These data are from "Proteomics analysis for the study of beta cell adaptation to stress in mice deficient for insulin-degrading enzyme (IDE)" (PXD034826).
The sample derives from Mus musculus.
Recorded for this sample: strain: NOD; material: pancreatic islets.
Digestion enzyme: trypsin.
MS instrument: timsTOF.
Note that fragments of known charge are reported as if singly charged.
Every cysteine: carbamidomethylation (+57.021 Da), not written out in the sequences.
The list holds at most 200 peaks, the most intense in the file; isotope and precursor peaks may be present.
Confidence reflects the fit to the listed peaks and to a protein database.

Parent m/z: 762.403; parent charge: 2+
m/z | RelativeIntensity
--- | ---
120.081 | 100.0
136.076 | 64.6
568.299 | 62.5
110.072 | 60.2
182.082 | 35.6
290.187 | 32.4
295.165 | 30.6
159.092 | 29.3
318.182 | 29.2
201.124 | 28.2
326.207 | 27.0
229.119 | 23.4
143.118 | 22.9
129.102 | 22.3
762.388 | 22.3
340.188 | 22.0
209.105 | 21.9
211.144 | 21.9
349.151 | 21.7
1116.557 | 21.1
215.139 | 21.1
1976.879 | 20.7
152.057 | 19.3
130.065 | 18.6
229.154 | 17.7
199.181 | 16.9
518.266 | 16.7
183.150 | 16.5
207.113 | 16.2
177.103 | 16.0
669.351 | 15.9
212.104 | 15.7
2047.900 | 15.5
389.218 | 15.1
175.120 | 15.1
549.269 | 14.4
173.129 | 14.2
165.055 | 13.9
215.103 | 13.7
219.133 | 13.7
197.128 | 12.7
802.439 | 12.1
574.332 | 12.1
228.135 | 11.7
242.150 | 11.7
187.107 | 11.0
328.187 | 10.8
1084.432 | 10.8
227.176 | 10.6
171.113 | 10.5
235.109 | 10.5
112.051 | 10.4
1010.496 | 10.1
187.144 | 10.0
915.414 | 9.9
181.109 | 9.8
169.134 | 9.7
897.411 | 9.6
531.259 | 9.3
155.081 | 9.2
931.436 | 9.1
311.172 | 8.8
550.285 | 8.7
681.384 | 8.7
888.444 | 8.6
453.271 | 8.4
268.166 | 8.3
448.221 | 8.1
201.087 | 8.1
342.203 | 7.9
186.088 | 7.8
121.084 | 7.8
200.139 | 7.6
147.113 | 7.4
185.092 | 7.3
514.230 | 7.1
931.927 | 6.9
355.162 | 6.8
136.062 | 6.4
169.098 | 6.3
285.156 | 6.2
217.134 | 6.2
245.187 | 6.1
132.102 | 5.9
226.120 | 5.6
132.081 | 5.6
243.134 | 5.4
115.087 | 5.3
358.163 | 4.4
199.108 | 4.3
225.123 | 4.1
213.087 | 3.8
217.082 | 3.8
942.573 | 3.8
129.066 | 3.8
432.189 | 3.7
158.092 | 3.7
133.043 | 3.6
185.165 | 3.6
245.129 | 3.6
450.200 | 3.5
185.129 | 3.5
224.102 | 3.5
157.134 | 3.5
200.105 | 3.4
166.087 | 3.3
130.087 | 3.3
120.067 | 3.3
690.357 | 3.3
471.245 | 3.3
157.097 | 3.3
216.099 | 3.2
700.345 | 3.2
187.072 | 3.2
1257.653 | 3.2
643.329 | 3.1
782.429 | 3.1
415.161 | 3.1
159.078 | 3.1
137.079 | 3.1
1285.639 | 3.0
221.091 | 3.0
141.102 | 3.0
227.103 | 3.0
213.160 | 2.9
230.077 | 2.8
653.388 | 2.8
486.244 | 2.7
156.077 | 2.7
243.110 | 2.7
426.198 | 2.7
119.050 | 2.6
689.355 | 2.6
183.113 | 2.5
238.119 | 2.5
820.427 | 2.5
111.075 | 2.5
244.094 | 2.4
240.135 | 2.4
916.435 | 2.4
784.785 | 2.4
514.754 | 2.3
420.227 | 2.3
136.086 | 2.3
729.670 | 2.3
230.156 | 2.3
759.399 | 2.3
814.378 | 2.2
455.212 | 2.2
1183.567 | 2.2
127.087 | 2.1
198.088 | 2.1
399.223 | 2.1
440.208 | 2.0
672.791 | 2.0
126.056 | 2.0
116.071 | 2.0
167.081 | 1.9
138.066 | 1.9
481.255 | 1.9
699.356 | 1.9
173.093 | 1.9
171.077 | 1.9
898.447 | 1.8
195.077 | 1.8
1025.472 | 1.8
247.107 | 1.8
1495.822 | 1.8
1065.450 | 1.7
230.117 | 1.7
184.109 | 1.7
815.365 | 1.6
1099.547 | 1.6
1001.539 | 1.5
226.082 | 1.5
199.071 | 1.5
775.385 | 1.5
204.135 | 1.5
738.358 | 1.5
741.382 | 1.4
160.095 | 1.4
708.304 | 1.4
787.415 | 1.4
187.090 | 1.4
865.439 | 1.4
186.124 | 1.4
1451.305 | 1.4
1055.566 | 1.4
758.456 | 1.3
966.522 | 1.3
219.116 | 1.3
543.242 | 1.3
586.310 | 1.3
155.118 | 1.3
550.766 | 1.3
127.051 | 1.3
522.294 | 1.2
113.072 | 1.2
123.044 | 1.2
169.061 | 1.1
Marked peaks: imm(Y) = 136.076 | imm(Y) isotope = 137.079 | y1 = 182.082 | b2 = 221.091 | y2 = 295.165 | b3 = 349.151 | a4 = 420.227 | b4 = 448.221 | b5-H2O = 531.259 | b5 = 549.269 | b7 = 759.399 | b8 = 888.444 | b9 = 1001.539 | b10 = 1116.557
Candidate: YGQVTPLEIDILY
Match probability: 90%
Close rivals: none in contention
Formula: C72H110N14O22; Theoretical neutral mass: 1522.7919 Da; Bonds covered: 10 of 12; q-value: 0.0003; From protein: Electrogenic aspartate/glutamate antiporter SLC25A12, mitochondrial (Slc25a12, Q8BH59); Location: 260-272; Termini: one end was not made by the enzyme; Stretches of unproven order: Y1-G2, P6-L7